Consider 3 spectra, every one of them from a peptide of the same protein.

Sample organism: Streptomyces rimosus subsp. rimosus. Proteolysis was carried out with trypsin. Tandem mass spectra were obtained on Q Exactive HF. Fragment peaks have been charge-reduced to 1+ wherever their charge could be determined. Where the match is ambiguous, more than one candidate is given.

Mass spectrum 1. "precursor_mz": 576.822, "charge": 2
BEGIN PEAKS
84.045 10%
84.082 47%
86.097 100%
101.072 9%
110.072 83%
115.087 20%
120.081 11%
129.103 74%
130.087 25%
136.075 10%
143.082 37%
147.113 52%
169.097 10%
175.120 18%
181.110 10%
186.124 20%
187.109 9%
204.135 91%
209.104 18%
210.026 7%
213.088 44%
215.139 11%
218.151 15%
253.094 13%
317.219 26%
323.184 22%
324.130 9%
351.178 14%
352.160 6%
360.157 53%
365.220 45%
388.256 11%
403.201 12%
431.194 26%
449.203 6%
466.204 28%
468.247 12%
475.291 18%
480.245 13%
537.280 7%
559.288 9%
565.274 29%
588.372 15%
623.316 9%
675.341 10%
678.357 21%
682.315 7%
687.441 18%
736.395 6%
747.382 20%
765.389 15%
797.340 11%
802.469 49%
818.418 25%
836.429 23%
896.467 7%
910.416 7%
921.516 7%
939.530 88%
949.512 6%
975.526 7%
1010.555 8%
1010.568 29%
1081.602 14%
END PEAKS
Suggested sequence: AAAHDVLSALGK 99%
Peak annotations:
BEGIN PEAKS
84.045 10% (none)
84.082 47% (K-17 immonium)
86.097 100% (L/I immonium)
101.072 9% (none)
110.072 83% (H immonium)
115.087 20% (a2)
120.081 11% (none)
129.103 74% (y1-18)
130.087 25% (y1-17)
136.075 10% (none)
143.082 37% (b2)
147.113 52% (y1)
169.097 10% (none)
175.120 18% (none)
181.110 10% (int AH-28)
186.124 20% (a3)
187.109 9% (y2-17)
204.135 91% (y2)
209.104 18% (int AH)
210.026 7% (none)
213.088 44% (none)
215.139 11% (none)
218.151 15% (none)
253.094 13% (int HD)
317.219 26% (y3)
323.184 22% (a4)
324.130 9% (int AHD)
351.178 14% (b4)
352.160 6% (int HDV)
360.157 53% (none)
365.220 45% (none)
388.256 11% (y4)
403.201 12% (none)
431.194 26% (none)
449.203 6% (none)
466.204 28% (b5)
468.247 12% (none)
475.291 18% (y5)
480.245 13% (none)
537.280 7% (a6)
559.288 9% (none)
565.274 29% (b6)
588.372 15% (y6)
623.316 9% (none)
675.341 10% (none)
678.357 21% (b7)
682.315 7% (none)
687.441 18% (y7)
736.395 6% (none)
747.382 20% (b8-18)
765.389 15% (b8)
797.340 11% (none)
802.469 49% (y8)
818.418 25% (b9-18)
836.429 23% (b9)
896.467 7% (none)
910.416 7% (none)
921.516 7% (y9-18)
939.530 88% (y9)
949.512 6% (b10)
975.526 7% (none)
1010.555 8% (none)
1010.568 29% (y10)
1081.602 14% (y11)
END PEAKS

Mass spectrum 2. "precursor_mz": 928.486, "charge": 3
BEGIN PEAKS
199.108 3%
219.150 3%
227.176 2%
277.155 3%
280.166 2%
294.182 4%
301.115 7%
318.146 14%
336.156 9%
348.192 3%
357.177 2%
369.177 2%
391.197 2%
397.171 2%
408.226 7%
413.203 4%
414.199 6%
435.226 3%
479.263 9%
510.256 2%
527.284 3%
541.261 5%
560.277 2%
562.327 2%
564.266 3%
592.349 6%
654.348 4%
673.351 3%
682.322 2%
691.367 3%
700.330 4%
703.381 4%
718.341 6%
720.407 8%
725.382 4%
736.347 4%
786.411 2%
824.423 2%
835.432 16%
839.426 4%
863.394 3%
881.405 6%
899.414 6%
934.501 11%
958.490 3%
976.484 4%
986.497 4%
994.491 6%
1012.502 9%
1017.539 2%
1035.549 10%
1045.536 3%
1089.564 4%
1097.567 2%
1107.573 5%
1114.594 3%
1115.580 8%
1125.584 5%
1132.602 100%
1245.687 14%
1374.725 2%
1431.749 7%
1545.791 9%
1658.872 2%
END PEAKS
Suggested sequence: STFVETAYLLINGELPTVDQLANFK 99%
Peak annotations:
BEGIN PEAKS
199.108 3% (int PT)
219.150 3% (none)
227.176 2% (int LL)
277.155 3% (y2-17)
280.166 2% (none)
294.182 4% (y2)
301.115 7% (int NGE)
318.146 14% (b3-18)
336.156 9% (b3)
348.192 3% (int TFV)
357.177 2% (int DQL)
369.177 2% (none)
391.197 2% (y3-17)
397.171 2% (none)
408.226 7% (y3)
413.203 4% (int PTVD)
414.199 6% (int INGE)
435.226 3% (b4)
479.263 9% (y4)
510.256 2% (none)
527.284 3% (none)
541.261 5% (int PTVDQ)
560.277 2% (none)
562.327 2% (none)
564.266 3% (b5)
592.349 6% (y5)
654.348 4% (int PTVDQL)
673.351 3% (none)
682.322 2% (none)
691.367 3% (none)
700.330 4% (none)
703.381 4% (y6-17)
718.341 6% (b7-18)
720.407 8% (y6)
725.382 4% (none)
736.347 4% (b7)
786.411 2% (none)
824.423 2% (none)
835.432 16% (y7)
839.426 4% (none)
863.394 3% (none)
881.405 6% (b8-18)
899.414 6% (b8)
934.501 11% (y8)
958.490 3% (none)
976.484 4% (none)
986.497 4% (none)
994.491 6% (b9-18)
1012.502 9% (b9)
1017.539 2% (y9-18)
1035.549 10% (y9)
1045.536 3% (none)
1089.564 4% (none)
1097.567 2% (none)
1107.573 5% (b10-18)
1114.594 3% (y10-18)
1115.580 8% (y10-17)
1125.584 5% (b10)
1132.602 100% (y10)
1245.687 14% (y11)
1374.725 2% (y12)
1431.749 7% (y13)
1545.791 9% (y14)
1658.872 2% (y15)
END PEAKS

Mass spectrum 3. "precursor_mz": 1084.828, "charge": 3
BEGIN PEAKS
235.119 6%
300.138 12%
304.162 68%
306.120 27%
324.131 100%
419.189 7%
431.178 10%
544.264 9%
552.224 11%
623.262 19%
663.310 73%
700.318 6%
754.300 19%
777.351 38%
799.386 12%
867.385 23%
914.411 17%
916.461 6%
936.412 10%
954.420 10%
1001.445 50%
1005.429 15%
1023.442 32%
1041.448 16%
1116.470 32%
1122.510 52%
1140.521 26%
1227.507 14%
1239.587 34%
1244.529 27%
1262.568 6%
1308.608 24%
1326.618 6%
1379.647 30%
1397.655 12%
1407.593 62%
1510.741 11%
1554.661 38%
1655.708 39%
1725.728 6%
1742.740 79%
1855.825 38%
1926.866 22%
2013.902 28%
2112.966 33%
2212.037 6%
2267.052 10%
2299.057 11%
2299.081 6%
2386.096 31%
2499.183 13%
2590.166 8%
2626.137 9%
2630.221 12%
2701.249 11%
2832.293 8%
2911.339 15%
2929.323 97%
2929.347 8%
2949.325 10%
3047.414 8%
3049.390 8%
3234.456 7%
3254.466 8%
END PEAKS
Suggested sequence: DAHPMAMLSSVVSALSTFYQDSHNPFDER 99%
Peak annotations:
BEGIN PEAKS
235.119 6% (int HP)
300.138 12% (int PMA)
304.162 68% (y2)
306.120 27% (b3-18)
324.131 100% (b3)
419.189 7% (y3)
431.178 10% (int PMAM)
544.264 9% (int PMAML)
552.224 11% (b5)
623.262 19% (b6)
663.310 73% (y5)
700.318 6% (none)
754.300 19% (b7)
777.351 38% (y6)
799.386 12% (b16^2)
867.385 23% (b8)
914.411 17% (y7)
916.461 6% (none)
936.412 10% (b9-18)
954.420 10% (b9)
1001.445 50% (y8)
1005.429 15% (none)
1023.442 32% (b10-18)
1041.448 16% (b10)
1116.470 32% (y9)
1122.510 52% (b11-18)
1140.521 26% (b11)
1227.507 14% (y10-17)
1239.587 34% (b12)
1244.529 27% (y10)
1262.568 6% (none)
1308.608 24% (b13-18)
1326.618 6% (b13)
1379.647 30% (b14-18)
1397.655 12% (b14)
1407.593 62% (y11)
1510.741 11% (b15)
1554.661 38% (y12)
1655.708 39% (y13)
1725.728 6% (y14-17)
1742.740 79% (y14)
1855.825 38% (y15)
1926.866 22% (y16)
2013.902 28% (y17)
2112.966 33% (y18)
2212.037 6% (y19)
2267.052 10% (none)
2299.057 11% (y20)
2299.081 6% (none)
2386.096 31% (y21)
2499.183 13% (y22)
2590.166 8% (b24)
2626.137 9% (none)
2630.221 12% (y23)
2701.249 11% (y24)
2832.293 8% (y25)
2911.339 15% (y26-18)
2929.323 97% (none)
2929.347 8% (y26)
2949.325 10% (b27)
3047.414 8% (none)
3049.390 8% (y27-17)
3234.456 7% (none)
3254.466 8% (none)
END PEAKS

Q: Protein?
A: Citrate synthase (gltA2, A0ABY3Z882).

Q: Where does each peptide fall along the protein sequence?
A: STFVETAYLLINGELPTVDQLANFK (85-109), DAHPMAMLSSVVSALSTFYQDSHNPFDER (132-160), AAAHDVLSALGK (326-337).

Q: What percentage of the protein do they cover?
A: Of 433 residues, they cover 66 (15%).